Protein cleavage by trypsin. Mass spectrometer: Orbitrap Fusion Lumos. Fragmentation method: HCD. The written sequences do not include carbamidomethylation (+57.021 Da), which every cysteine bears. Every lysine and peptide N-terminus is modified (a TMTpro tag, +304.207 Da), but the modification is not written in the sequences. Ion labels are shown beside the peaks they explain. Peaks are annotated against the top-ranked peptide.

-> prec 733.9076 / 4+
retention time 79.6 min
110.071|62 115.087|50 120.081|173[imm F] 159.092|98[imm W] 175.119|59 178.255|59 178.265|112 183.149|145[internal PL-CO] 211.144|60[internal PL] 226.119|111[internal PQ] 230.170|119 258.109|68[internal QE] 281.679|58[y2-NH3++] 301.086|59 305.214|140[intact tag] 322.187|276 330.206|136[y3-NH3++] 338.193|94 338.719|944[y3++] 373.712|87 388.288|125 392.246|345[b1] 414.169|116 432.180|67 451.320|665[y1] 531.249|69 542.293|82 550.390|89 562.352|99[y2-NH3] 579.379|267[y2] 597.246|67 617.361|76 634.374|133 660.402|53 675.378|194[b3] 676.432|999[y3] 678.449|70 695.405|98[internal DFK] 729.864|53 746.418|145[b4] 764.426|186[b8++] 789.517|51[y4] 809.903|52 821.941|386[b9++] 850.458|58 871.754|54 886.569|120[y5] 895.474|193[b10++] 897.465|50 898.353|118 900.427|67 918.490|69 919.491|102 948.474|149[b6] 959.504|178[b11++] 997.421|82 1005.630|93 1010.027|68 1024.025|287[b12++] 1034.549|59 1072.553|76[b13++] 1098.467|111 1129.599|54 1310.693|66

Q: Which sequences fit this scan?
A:
1) SPWASDFKDFQEPLPQK (confident)

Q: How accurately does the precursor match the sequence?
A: From the calculated m/z, 733.9061, an error of +2.1 ppm follows.

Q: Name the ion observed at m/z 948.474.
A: m/z 948.474 corresponds to b6, i.e. the first 6 residues (SPWASD), charge 1+.